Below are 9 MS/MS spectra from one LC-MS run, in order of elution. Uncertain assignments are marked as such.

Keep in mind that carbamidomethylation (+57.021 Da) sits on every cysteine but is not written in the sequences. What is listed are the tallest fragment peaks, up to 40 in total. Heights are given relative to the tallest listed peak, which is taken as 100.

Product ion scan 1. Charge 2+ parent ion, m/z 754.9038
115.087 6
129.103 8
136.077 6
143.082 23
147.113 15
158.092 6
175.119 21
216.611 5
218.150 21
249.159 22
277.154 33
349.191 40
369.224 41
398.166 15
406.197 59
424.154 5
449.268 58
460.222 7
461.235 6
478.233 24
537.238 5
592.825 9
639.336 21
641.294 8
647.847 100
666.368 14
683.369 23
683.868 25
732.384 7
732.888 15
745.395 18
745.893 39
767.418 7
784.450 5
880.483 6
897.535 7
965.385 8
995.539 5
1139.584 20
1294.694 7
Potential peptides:
* AAAPNADLTGTRPPR at M+1 | 0.90
Monoisotopic mass: 1506.7903 Da
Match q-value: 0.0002
From protein: Oxidoreductase (FRAAL3794, Q0RJ75)
Fragment matches:
* 115.09 = a2
* 143.08 = b2
* 158.09 = y1-NH3
* 175.12 = y1
* 369.22 = y3
* 398.17 = int(PNAD)
* 449.27 = y8 2+
* 639.34 = y12-NH3 2+
* 647.85 = y12 2+
* 666.37 = y6-NH3
* 683.37 = y13 2+
* 683.87 = y13 2+ isotope
* 745.40 = prec-H2O 2+
* 745.89 = prec-NH3 2+
* 767.42 = y7-NH3
* 784.45 = y7
* 897.54 = y8
* 995.54 = y9-NH3
* 1139.58 = b12
* 1294.69 = y12

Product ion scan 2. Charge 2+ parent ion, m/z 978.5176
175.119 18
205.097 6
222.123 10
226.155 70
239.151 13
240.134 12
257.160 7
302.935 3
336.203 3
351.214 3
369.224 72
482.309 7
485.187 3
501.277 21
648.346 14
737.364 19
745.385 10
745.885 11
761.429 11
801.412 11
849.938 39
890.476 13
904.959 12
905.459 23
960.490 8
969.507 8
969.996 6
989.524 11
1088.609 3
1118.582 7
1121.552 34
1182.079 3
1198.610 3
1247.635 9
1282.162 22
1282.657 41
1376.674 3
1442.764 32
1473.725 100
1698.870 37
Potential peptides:
* KQPKPEEEVEIFPQTR at M+1 | 0.99
Monoisotopic mass: 1954.0160 Da
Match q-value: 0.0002
From protein: Phytanoyl-CoA dioxygenase family protein (FRAAL6244, Q0RCF8)
Fragment matches:
* 175.12 = y1
* 226.16 = int(PK)
* 239.15 = b2-H2O
* 240.13 = b2-NH3
* 257.16 = b2
* 336.20 = b3-H2O
* 482.31 = b4
* 485.19 = int(PEEE)
* 501.28 = y4
* 648.35 = y5
* 737.36 = y12 2+
* 761.43 = y6
* 801.41 = y13 2+
* 849.94 = y14 2+
* 890.48 = y7
* 904.96 = y15-H2O 2+
* 905.46 = y15-NH3 2+
* 969.51 = prec-NH3 2+
* 1118.58 = y9
* 1247.64 = y10
* 1376.67 = y11
* 1473.73 = y12
* 1698.87 = y14

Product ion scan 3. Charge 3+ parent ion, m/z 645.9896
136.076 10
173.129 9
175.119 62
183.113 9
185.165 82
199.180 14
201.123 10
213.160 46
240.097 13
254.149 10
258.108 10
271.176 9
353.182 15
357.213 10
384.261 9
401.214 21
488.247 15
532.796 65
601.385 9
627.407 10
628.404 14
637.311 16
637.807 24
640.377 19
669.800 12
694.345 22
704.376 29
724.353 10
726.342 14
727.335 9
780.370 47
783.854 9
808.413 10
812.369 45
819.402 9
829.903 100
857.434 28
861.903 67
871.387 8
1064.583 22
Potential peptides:
* LVVGDLTM[+15.9949]DEESREVAR at M+1 | 0.90
Monoisotopic mass: 1933.9415 Da
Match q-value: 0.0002
From protein: Two-component system response regulator (Partial match) (FRAAL0685, Q0RSU6)
Fragment matches:
* 175.12 = y1
* 185.17 = a2
* 213.16 = b2
* 488.25 = y8 2+
* 637.81 = y11-CH4SO 2+
* 669.80 = y11 2+
* 694.35 = y12-CH4SO 2+
* 726.34 = y12 2+
* 780.37 = y14-CH4SO 2+
* 783.85 = y13 2+
* 812.37 = y14 2+
* 829.90 = y15-CH4SO 2+
* 861.90 = y15 2+

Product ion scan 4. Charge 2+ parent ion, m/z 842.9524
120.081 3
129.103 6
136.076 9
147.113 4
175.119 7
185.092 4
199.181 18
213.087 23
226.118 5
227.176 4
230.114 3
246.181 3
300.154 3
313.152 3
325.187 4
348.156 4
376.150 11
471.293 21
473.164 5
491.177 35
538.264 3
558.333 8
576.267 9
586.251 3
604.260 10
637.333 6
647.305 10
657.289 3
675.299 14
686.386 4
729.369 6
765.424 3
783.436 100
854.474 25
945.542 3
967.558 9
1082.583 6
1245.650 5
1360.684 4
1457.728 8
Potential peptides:
* LIPDYDLAPGASPQVK at M+1 | 0.99
Monoisotopic mass: 1682.8879 Da
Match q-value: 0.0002
From protein: Cytochrome P450 (FRAAL5490, Q0REI7)
Fragment matches:
* 129.10 = y1-H2O
* 136.08 = immonium Y
* 147.11 = y1
* 185.09 = int(SP)
* 199.18 = a2
* 213.09 = int(PD)
* 226.12 = int(PQ)
* 227.18 = b2
* 246.18 = y2
* 300.15 = int(DLA)
* 313.15 = int(SPQ)
* 325.19 = int(PQV)
* 376.15 = int(PDY)
* 471.29 = y4
* 491.18 = int(PDYD)
* 538.26 = int(PGASPQ)
* 604.26 = int(PDYDL)
* 675.30 = int(PDYDLA)
* 686.39 = y7
* 729.37 = y14 2+
* 765.42 = y8-H2O
* 783.44 = y8
* 854.47 = y9
* 967.56 = y10
* 1082.58 = y11
* 1245.65 = y12
* 1360.68 = y13
* 1457.73 = y14

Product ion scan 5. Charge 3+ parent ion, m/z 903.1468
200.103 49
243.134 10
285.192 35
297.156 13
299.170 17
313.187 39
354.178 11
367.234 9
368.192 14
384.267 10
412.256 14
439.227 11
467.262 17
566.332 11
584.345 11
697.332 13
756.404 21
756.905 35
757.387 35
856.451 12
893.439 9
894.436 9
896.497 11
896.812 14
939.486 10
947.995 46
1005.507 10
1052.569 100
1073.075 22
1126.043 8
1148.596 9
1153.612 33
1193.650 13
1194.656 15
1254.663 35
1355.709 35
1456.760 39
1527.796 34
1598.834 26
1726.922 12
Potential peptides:
* GAAIVTALDPAGAAATTTTPVVSCHVVR at M+1 | 0.99
Monoisotopic mass: 2705.4170 Da
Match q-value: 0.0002
From protein: Secreted protein (FRAAL1584, Q0RQD6)
Fragment matches:
* 200.10 = b3
* 285.19 = a4
* 297.16 = int(PAGA)
* 313.19 = b4
* 368.19 = int(PAGAA)
* 412.26 = b5
* 439.23 = int(PAGAAA)
* 566.33 = b7-H2O
* 584.35 = b7
* 856.45 = y7
* 896.81 = prec-H2O 3+
* 939.49 = y19-NH3 2+
* 948.00 = y19 2+
* 1005.51 = y20 2+
* 1052.57 = y9
* 1153.61 = y10
* 1254.66 = y11
* 1355.71 = y12
* 1456.76 = y13
* 1527.80 = y14
* 1598.83 = y15

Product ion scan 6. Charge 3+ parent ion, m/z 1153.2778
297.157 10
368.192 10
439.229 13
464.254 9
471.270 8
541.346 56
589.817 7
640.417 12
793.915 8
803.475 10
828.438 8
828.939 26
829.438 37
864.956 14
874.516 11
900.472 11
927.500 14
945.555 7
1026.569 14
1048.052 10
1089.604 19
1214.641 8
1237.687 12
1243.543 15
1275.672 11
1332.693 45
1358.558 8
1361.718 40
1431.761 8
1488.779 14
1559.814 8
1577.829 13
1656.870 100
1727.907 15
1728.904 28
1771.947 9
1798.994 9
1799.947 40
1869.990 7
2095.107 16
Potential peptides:
* RKADSGAAAVVSTFPGAAAAPAGVGGEGSAAYVPVLGR at M+2 | 0.99
Monoisotopic mass: 3454.7957 Da
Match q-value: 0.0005
From protein: LexA repressor (lexA, Q0RDY1)
Fragment matches:
* 297.16 = int(PGAA)
* 368.19 = int(PGAAA)
* 439.23 = int(PGAAAA)
* 464.25 = b10 2+
* 471.27 = b4
* 541.35 = y5
* 640.42 = y6
* 793.92 = b17 2+
* 803.48 = y7
* 828.44 = b9
* 828.94 = y18 2+
* 829.44 = b18 2+
* 864.96 = b19 2+
* 874.52 = y8
* 900.47 = b20 2+
* 927.50 = b10
* 945.56 = y9
* 1026.57 = b11
* 1048.05 = y24 2+
* 1089.60 = y11
* 1214.64 = b13
* 1275.67 = y13
* 1332.69 = y14
* 1361.72 = b14
* 1431.76 = y15
* 1488.78 = y16
* 1559.81 = y17
* 1656.87 = y18
* 1727.91 = y19
* 1728.90 = b19
* 1771.95 = a20
* 1799.95 = b20
* 1869.99 = y21
* 2095.11 = y24

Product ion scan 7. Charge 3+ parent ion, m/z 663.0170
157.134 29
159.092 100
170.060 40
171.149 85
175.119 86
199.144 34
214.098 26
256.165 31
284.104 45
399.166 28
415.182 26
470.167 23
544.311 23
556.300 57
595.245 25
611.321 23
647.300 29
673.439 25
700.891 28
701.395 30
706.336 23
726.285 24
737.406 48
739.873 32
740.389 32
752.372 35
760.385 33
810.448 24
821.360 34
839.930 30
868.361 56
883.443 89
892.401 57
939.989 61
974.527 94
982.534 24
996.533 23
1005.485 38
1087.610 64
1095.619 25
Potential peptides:
* WNADVAEILGEDKLTGVR at M+1 | 0.90
Monoisotopic mass: 1985.0218 Da
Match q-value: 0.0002
From protein: Thioredoxin reductase (trxB, Q0RAP6)
Fragment matches:
* 159.09 = immonium W
* 175.12 = y1
* 284.10 = b2-NH3
* 415.18 = int(DVAE)
* 470.17 = b4-NH3
* 544.31 = y10 2+
* 673.44 = y6
* 700.89 = y13 2+
* 701.40 = y13 2+ isotope
* 974.53 = y9
* 1087.61 = y10

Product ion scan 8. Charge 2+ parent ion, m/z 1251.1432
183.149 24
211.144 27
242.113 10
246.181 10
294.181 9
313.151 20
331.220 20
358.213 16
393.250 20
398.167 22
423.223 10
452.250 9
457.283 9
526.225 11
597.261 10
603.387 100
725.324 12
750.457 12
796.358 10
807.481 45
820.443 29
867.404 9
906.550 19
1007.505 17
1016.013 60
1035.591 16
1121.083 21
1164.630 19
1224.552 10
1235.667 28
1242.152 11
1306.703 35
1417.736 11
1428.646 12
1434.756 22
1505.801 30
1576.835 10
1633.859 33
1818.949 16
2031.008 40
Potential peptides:
* ASTPLPDGQGAAQAAEEVGFPLFVK at M+1 | 0.99
Monoisotopic mass: 2499.2646 Da
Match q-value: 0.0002
From protein: Pyruvate carboxylase (FRAAL0680, Q0RSV0)
Fragment matches:
* 183.15 = int(PL-CO)
* 211.14 = int(PL)
* 242.11 = b3-H2O
* 246.18 = y2
* 358.21 = int(FPL)
* 393.25 = y3
* 398.17 = int(PDGQ)
* 423.22 = int(PLPD)
* 452.25 = b5-H2O
* 457.28 = int(PLFV)
* 526.23 = int(PDGQGA)
* 603.39 = y5
* 750.46 = y6
* 807.48 = y7
* 906.55 = y8
* 1007.51 = y20-NH3 2+
* 1016.01 = y20 2+
* 1035.59 = y9
* 1121.08 = y22 2+
* 1164.63 = y10
* 1235.67 = y11
* 1306.70 = y12
* 1417.74 = y13-NH3
* 1434.76 = y13
* 1505.80 = y14
* 1576.84 = y15
* 1633.86 = y16
* 1818.95 = y18
* 2031.01 = y20

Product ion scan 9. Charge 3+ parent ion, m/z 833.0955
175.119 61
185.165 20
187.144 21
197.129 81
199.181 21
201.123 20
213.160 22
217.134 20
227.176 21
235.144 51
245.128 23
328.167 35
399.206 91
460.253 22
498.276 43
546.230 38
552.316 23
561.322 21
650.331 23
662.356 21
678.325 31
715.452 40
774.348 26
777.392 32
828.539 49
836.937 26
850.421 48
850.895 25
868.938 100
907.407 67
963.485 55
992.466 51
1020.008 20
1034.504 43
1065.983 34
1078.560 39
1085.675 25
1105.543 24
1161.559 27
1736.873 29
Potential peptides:
* YVPVMAVPFWDIDLSIAEM[+15.9949]KR at M+1 | 0.60
* none of these | 0.40
Fragment matches:
* 175.12 = y1
* 235.14 = a2
* 245.13 = b2-H2O
* 328.17 = int(PVM)
* 399.21 = int(PVMA)
* 498.28 = int(PVMAV)
* 650.33 = y5
* 774.35 = int(PFWDID)
* 836.94 = y14-CH4SO 2+
* 868.94 = y14 2+
* 1078.56 = y9
* 1736.87 = y14

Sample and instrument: Material from Frankia alni ACN14a was analysed. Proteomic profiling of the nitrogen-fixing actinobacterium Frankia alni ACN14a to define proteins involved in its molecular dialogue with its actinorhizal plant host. The digesting enzyme was trypsin. These spectra were measured on Q Exactive.